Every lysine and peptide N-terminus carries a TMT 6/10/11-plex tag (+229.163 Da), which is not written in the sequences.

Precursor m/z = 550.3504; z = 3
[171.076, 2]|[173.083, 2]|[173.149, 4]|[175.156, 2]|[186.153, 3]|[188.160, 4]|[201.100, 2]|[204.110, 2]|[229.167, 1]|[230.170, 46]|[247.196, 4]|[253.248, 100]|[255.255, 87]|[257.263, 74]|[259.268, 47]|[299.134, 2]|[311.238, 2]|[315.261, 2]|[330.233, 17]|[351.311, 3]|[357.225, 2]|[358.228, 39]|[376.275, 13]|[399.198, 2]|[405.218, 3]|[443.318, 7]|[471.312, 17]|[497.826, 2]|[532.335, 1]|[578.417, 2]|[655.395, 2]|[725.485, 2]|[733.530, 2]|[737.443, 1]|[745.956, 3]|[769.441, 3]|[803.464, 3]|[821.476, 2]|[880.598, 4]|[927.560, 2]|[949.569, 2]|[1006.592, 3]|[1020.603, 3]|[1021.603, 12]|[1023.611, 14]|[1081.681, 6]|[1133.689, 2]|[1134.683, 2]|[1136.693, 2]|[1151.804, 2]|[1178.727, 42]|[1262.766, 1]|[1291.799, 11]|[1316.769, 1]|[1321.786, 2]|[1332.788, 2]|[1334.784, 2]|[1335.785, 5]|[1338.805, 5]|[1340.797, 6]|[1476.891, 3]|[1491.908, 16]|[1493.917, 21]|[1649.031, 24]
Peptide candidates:
- QLPSNFKK, probability 99%
Calculated mass: 1648.0281 Da
Precursor error: +0.8 ppm
Share of listed intensity explained: 34%
Bonds covered: 7 of 7
Fragment assignments:
intact tag: 230.170
internal PSN: 299.134
a1: 330.233
b1: 358.228
y1: 376.275
a2: 443.318
b2: 471.312
y4++: 497.826
y5-H2O++: 532.335
b4: 655.395
y2: 733.530
b5: 769.441
internal PSNFK: 803.464
y3: 880.598
y5: 1081.681
y6: 1178.727
y7: 1291.799
precursor: 1649.031

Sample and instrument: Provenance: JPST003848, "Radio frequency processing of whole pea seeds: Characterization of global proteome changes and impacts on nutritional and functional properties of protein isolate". The material is from Lathyrus oleraceus subsp. oleraceus. Recorded for this sample: material: seed protein isolate. Proteins were digested with trypsin. Measured on Q Exactive.